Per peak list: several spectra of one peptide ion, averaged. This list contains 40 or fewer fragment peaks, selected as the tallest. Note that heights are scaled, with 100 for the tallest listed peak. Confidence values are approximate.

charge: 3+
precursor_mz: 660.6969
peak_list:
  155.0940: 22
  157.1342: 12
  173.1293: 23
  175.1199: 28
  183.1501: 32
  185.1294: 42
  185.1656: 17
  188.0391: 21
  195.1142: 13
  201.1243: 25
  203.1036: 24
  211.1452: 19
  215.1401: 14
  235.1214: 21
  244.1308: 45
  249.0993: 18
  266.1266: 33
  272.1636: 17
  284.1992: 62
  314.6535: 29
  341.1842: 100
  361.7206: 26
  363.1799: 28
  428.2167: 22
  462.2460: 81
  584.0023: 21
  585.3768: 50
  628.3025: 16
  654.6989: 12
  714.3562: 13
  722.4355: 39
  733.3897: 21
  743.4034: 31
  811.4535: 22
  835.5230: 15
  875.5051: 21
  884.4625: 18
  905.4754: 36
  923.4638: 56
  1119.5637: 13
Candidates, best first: {"TEKDSLKDEVLHSLLPR": "high"}
Modified residues: none | Elemental formula: C86H146N24O29 | Calculated monoisotopic mass: 1979.0688 Da | Matched intensity: 31% | Taxon: Escherichia coli | Order not shown by the fragments: T1-E2, D4-V10, S13-P16
Ion assignments: 175.1199 = y(1) | 203.1036 = a(2) | 341.1842 = b(3)-H2O | 361.7206 = y(6)++ | 584.0023 = y(15)+++ | 585.3768 = y(5) | 654.6989 = precursor-H2O+++ | 722.4355 = y(6) | 811.4535 = y(14)++ | 835.5230 = y(7) | 875.5051 = y(15)++

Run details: Species of origin: Escherichia coli. The experiment used HCD for fragmentation.